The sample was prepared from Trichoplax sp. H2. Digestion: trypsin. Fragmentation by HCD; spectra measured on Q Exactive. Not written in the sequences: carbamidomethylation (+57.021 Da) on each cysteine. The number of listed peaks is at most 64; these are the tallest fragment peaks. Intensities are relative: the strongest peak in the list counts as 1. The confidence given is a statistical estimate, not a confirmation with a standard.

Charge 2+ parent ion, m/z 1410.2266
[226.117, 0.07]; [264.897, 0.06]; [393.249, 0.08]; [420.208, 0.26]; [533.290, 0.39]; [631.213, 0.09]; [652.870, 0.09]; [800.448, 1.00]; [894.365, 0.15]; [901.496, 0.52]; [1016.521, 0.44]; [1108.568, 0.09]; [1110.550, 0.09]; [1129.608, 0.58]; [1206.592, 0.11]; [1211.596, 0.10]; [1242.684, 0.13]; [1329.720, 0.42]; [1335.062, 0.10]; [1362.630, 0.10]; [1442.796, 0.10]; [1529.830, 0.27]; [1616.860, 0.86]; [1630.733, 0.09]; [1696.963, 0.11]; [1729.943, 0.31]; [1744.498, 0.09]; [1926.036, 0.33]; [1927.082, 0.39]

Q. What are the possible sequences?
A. FVSAEMDNPVISSLSIIDTPGILSGEK - almost certain, 99%

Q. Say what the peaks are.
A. y4 (420.21) | y5 (533.29) | y8 (800.45) | y9 (901.50) | y10 (1016.52) | y11 (1129.61) | y12 (1242.68) | y13 (1329.72) | y14 (1442.80) | y15 (1529.83) | y16 (1616.86) | y17 (1729.94) | b8 (894.37)

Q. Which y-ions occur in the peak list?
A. y4, y5, y8, y9, y10, y11, y12, y13, y14, y15, y16 and y17.